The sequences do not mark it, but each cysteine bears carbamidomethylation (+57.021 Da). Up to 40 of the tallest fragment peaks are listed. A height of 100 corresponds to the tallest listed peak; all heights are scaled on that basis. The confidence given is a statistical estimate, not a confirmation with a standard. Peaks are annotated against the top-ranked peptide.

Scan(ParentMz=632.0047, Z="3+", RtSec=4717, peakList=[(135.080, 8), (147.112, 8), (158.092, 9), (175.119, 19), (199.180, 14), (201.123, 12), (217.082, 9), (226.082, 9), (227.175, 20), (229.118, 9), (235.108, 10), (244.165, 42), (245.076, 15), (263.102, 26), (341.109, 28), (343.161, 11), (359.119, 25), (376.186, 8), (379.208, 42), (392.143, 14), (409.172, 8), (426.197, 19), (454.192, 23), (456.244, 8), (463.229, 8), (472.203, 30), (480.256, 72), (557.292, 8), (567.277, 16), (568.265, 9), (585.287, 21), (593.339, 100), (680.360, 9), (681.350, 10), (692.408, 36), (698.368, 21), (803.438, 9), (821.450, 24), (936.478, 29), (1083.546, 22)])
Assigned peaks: y1+ = 175.12, y3+ = 379.21, y4+ = 480.26, y5+ = 593.34, y6+ = 692.41, y7+ = 821.45, y8+ = 936.48, y9+ = 1083.55, b3+ = 359.12, b4+ = 472.20, b5+ = 585.29, b6+ = 698.37, y1-NH3+ = 158.09, y4-NH3+ = 463.23, y7-H2O+ = 803.44, b2-H2O+ = 226.08, b3-H2O+ = 341.11, b4-H2O+ = 454.19, b5-H2O+ = 567.28, b5-NH3+ = 568.27, b6-H2O+ = 680.36, b6-NH3+ = 681.35, a5+ = 557.29, int II-CO = 199.18, int DI-CO = 201.12, int DE-CO = 217.08, int II = 227.18, int DI = 229.12, int FD-CO = 235.11, int DE = 245.08, int FD = 263.10, int NDI = 343.16, int IFD = 376.19, int FDE = 392.14, int NDII = 456.24
Proposed peptide: ENDIILIFDEVITGFR (prob. 0.50); alternatively ENDILLIFDEVITGFR (prob. 0.50)
These differ only by I and L, which have the same mass.

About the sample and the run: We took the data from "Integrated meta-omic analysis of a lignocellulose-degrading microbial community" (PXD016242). A cellulose-degrading, methane-producing microbial consortium (SEM1b) enriched from a biogas reactor was grown on spruce cellulose and sampled over its life cycle at eight time points in triplicate flasks. Metaproteomics, with metatranscriptomics and metabolomics, was used to estimate absolute protein and RNA levels and protein-to-RNA ratios per population over time. Recorded for this sample: organism: SEM1b microbial consortium (Ruminiclostridium thermocellum, Coprothermobacter proteolyticus, Methanothermobacter thermautotrophicus and others); material: cells from culture; medium: spruce cellulose medium; time: 18 h. Cleavage enzyme: trypsin. Tandem mass spectra were obtained on Q Exactive by means of HCD fragmentation.